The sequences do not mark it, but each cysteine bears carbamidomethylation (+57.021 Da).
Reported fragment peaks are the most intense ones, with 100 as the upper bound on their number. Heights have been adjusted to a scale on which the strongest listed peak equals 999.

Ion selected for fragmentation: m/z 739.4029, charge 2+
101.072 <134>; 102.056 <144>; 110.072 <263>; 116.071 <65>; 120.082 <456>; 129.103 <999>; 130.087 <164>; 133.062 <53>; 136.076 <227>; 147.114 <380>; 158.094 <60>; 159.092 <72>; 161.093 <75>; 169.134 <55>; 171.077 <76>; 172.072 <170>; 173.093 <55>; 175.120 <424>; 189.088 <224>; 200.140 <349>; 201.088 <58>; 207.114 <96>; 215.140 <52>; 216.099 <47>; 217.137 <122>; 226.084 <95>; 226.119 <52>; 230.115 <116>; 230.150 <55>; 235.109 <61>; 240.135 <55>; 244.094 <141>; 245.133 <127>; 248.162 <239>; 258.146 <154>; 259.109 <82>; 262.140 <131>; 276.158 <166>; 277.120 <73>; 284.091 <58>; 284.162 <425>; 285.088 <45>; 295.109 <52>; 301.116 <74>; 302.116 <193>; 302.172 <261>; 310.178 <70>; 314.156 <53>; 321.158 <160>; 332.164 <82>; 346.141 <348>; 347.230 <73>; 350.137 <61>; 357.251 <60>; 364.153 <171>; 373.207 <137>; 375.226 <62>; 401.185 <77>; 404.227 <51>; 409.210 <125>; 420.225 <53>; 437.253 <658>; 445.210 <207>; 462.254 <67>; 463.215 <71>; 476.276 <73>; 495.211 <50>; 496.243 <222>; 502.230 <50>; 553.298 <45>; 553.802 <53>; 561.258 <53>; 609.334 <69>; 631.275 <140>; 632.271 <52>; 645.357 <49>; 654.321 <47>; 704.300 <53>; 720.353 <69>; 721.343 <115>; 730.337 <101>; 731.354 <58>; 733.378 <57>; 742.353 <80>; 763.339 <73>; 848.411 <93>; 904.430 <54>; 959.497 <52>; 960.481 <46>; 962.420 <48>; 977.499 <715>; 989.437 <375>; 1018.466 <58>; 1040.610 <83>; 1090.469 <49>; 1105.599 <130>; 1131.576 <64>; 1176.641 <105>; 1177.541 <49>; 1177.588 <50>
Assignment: STIAKPFQEEVTK
Posterior probability: 99%
PTMs: none; Molecular formula: C66H108N16O22; Calculated monoisotopic mass: 1476.7824 Da; Error: +6.0 ppm; Matched intensity: 45%; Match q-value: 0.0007; Species: Candida albicans; Precursor neutral mass: 1476.791 Da
Ion assignments: [(147.114, "y1"), (248.162, "y2"), (347.230, "y3"), (476.276, "y4"), (733.378, "y6"), (977.499, "y8"), (1105.599, "y9"), (553.298, "y9^2+"), (1176.641, "y10"), (645.357, "y11^2+"), (189.088, "b2"), (302.172, "b3"), (373.207, "b4"), (437.253, "b8^2+"), (1131.576, "b10"), (129.103, "y1-18"), (130.087, "y1-17"), (230.150, "y2-18"), (959.497, "y8-18"), (960.481, "y8-17"), (171.077, "b2-18"), (284.162, "b3-18"), (161.093, "a2"), (502.230, "PFQE internal"), (631.275, "PFQEE internal"), (101.072, "Imm-Q"), (102.056, "Imm-E"), (120.082, "Imm-F"), (553.802, "y9^2+ isotope")]

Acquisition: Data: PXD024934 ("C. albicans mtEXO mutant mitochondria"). The sample is from Candida albicans. The sample: material: isolated mitochondria; extract: FASP trypsin digest. Peptides were generated by digestion with trypsin. Mass spectrometer: LTQ Orbitrap Elite. Fragmentation method: HCD.